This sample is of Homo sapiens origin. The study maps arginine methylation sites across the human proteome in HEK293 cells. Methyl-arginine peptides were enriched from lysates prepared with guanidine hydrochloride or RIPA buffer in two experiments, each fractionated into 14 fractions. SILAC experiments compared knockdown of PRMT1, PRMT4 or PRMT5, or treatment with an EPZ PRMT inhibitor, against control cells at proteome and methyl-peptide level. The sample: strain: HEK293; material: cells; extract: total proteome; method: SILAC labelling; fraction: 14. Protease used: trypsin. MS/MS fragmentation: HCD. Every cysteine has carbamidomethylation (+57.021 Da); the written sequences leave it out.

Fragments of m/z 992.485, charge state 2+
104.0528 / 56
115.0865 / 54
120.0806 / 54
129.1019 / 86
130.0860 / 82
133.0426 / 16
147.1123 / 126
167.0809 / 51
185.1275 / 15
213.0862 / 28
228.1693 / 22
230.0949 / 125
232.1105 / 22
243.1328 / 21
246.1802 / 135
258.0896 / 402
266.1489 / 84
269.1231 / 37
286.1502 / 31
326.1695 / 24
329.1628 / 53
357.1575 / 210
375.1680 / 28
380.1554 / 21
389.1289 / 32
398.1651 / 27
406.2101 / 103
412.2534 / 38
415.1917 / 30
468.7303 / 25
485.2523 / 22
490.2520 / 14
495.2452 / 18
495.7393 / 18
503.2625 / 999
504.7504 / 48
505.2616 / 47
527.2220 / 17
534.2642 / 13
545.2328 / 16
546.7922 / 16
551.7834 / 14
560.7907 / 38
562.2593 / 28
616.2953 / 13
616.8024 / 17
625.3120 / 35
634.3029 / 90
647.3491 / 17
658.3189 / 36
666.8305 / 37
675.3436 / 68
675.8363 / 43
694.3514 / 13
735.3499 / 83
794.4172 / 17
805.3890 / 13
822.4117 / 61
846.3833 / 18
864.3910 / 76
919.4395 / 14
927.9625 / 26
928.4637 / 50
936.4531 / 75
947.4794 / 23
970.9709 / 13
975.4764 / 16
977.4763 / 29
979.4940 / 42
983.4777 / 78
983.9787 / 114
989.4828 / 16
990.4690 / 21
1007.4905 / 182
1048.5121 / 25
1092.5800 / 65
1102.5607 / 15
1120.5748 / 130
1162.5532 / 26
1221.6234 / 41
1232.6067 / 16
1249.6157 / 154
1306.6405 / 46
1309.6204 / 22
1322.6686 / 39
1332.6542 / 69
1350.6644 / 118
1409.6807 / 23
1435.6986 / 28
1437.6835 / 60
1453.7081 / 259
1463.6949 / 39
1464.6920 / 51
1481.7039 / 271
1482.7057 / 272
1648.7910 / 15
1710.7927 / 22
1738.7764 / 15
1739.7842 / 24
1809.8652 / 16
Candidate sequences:
1) EREFLFNAIETMPCVK - 99%
PTMs: only the fixed ones
Chemical formula: C88H138N22O26S2
Matched intensity: 87%
Bonds covered: 15 of 15
Protein: Ribonucleoside-diphosphate reductase subunit M2 (RRM2, P31350)
Position in protein: 189-204
Organism: Homo sapiens
Order not shown by the fragments: none
Interpreted peaks:
503.2625	y4
258.0896	internal-PC
1482.7057	b12 iso1
1481.7039	b12
1453.7081	a12
357.1575	internal-PCV
1007.4905	b8
1249.6157	b10
246.1802	y2
1120.5748	b9
147.1123	y1
230.0949	internal-PC-CO
1350.6644	b11
983.9787	prec-NH3²⁺
406.2101	y3
634.3029	y5
129.1019	y1-H2O
735.3499	y6
130.0860	y1-NH3
983.4777	prec-H2O²⁺
864.3910	y7
936.4531	b7
1332.6542	b11-H2O
675.3436	b5
1092.5800	a9
822.4117	b6
104.0528	imm M
120.0806	imm F
1464.6920	b12-H2O iso1
928.4637	y15²⁺ iso1
675.8363	b11²⁺
979.4940	a8
1221.6234	a10
1463.6949	b12-H2O
1322.6686	a11
560.7907	b9²⁺
666.8305	b11-H2O²⁺
269.1231	b2-NH3
658.3189	b5-NH3
625.3120	b10²⁺
389.1289	internal-MPC
286.1502	b2
415.1917	b3
977.4763	y8
562.2593	b4
398.1651	b3-NH3
1162.5532	y10
927.9625	y15²⁺
1048.5121	y9
1739.7842	b14 iso1
485.2523	y4-H2O
1710.7927	a14
1309.6204	y11
228.1693	y2-H2O
243.1328	internal-IE
990.4690	b8-NH3
495.2452	b8-H2O²⁺
495.7393	b8-NH3²⁺
846.3833	y7-H2O
647.3491	a5
794.4172	a6
616.8024	b10-NH3²⁺
545.2328	b4-NH3
133.0426	imm C(cam)
989.4828	b8-H2O
185.1275	internal-AI
1738.7764	b14
1102.5607	b9-H2O
919.4395	b15²⁺
551.7834	b9-H2O²⁺
805.3890	b6-NH3
534.2642	a4